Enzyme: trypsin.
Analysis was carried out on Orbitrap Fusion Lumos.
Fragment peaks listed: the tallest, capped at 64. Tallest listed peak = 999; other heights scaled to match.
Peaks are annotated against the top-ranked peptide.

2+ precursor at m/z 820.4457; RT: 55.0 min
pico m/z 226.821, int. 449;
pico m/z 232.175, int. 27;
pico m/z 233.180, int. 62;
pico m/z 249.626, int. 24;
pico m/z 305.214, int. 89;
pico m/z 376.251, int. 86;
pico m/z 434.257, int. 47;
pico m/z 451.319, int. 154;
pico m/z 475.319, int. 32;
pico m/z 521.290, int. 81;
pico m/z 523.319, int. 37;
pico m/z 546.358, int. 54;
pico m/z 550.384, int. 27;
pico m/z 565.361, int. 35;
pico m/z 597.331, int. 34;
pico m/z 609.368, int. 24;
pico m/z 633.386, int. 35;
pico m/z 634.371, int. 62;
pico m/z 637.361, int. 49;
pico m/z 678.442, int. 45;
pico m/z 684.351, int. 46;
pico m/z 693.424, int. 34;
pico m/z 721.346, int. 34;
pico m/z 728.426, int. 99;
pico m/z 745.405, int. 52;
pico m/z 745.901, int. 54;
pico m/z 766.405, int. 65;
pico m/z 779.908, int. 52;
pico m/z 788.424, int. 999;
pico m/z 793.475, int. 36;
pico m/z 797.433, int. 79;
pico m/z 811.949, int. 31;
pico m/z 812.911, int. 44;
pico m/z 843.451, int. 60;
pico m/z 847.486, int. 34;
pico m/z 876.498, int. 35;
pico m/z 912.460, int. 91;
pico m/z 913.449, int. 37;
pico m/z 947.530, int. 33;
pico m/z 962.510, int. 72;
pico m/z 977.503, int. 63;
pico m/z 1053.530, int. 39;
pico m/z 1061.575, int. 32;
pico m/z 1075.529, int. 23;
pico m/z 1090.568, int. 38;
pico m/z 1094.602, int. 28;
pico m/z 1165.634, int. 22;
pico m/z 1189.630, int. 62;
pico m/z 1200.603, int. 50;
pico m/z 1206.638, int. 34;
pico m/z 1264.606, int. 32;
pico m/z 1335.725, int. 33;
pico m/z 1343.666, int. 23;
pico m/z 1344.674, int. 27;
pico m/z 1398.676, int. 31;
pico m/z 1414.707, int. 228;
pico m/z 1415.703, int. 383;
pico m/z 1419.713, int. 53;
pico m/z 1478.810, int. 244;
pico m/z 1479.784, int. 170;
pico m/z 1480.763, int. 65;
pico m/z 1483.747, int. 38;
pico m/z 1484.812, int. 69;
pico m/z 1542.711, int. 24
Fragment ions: 305.214 (cleaved tag) | 434.257 (b1) | 451.319 (y1) | 521.290 (b2) | 565.361 (y2) | 684.351 (b3) | 728.426 (y3) | 797.433 (b4) | 843.451 (y4) | 912.460 (b5) | 1075.529 (b6) | 1206.638 (y7)
Match: (+304.21)-ESYLN(+0.98)YNK(+304.21)
Assignment confidence: secure
Formula: C62[13C]14H116N12[15N]4O23
Monoisotopic mass: 1638.8750 Da
Mass error: +1.1 ppm
Bond coverage: 7 of 7
From protein: Pyruvate carboxylase (Bd3861, Q6MGR3)